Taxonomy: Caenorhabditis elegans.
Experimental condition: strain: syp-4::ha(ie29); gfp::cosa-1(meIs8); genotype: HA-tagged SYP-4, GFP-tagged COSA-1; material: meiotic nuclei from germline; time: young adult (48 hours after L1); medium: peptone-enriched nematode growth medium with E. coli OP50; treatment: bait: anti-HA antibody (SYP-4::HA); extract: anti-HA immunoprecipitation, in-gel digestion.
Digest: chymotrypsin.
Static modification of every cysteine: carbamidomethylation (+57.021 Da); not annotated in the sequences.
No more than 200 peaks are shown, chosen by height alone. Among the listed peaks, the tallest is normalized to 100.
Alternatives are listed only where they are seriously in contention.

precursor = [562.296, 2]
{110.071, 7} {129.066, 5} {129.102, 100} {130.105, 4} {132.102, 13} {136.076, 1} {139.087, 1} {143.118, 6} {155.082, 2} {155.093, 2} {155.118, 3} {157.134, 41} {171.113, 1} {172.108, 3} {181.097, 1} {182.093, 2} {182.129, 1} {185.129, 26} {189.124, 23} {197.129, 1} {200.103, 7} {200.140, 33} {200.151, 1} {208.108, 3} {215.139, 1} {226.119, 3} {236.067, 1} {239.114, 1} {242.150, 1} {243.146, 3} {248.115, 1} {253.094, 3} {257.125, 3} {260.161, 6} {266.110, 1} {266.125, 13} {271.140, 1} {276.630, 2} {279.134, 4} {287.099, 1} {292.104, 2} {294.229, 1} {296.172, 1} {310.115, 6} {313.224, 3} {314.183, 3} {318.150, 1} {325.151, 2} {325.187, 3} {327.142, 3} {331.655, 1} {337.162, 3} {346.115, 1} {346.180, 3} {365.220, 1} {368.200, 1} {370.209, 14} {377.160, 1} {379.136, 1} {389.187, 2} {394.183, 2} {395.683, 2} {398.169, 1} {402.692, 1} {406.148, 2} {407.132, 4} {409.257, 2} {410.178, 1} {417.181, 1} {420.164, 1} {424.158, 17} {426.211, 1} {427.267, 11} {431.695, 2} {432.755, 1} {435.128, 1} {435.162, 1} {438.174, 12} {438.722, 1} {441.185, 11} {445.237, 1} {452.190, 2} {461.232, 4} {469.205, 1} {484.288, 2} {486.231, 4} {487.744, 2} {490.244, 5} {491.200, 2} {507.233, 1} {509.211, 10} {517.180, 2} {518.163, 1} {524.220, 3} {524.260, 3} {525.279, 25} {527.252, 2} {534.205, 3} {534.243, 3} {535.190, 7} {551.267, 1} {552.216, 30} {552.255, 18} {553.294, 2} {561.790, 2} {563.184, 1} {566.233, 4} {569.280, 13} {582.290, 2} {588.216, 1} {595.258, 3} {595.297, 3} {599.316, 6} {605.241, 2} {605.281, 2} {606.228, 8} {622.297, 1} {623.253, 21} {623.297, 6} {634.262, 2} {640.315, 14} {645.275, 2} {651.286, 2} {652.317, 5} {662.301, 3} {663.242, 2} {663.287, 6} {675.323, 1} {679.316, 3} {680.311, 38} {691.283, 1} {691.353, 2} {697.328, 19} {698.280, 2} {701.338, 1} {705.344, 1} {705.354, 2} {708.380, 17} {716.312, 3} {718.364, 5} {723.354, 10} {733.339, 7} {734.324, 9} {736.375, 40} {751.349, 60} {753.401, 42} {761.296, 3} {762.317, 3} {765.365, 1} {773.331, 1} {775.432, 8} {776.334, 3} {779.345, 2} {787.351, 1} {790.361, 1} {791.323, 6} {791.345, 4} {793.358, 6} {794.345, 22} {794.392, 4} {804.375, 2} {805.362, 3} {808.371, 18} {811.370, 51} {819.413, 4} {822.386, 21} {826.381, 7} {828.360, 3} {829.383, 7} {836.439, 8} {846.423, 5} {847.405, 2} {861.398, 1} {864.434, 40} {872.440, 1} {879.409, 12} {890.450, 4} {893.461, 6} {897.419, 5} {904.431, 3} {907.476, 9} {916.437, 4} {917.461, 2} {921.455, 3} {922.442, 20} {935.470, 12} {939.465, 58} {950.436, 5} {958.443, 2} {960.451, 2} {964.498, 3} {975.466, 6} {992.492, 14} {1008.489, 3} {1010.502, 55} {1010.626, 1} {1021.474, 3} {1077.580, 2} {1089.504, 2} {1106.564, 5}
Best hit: IAKNGDHQAGL
Certainty: secure, 99%
Modifications: none | Theoretical neutral mass: 1122.5782 Da | Share of listed intensity explained: 49% | Bond coverage: 10 of 10 | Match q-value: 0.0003 | Order not fixed by the main ion series: none
Assignments:
110.071	immonium H
129.066	int. AG
132.102	y1
157.134	a2
171.113	y2-H2O
172.108	int. QA-CO
185.129	b2
189.124	y2
200.103	int. QA
200.140	int. AK
242.150	y3-H2O
243.146	int. KN
253.094	int. DH
257.125	int. QAG
260.161	y3
266.125	int. HQ
287.099	int. NGD
310.115	int. GDH
313.224	b3
314.183	int. AKN
337.162	int. HQA
370.209	y4-H2O
394.183	int. HQAG
409.257	b4-H2O
424.158	int. NGDH
427.267	b4
438.174	int. GDHQ
452.190	int. DHQA
461.232	y9-H2O++
484.288	b5
487.744	b10-H2O++
525.279	y5
553.294	p-H2O++
582.290	b6-NH3
599.316	b6
622.297	y6-H2O
679.316	y7-H2O
697.328	y7
708.380	a7
718.364	b7-H2O
736.375	b7
793.358	y8-H2O
794.345	y8-NH3
811.370	y8
836.439	a8
846.423	b8-H2O
847.405	b8-NH3
864.434	b8
907.476	a9
917.461	b9-H2O
921.455	y9-H2O
922.442	y9-NH3
935.470	b9
939.465	y9
964.498	a10
975.466	b10-NH3
992.492	b10
1010.502	y10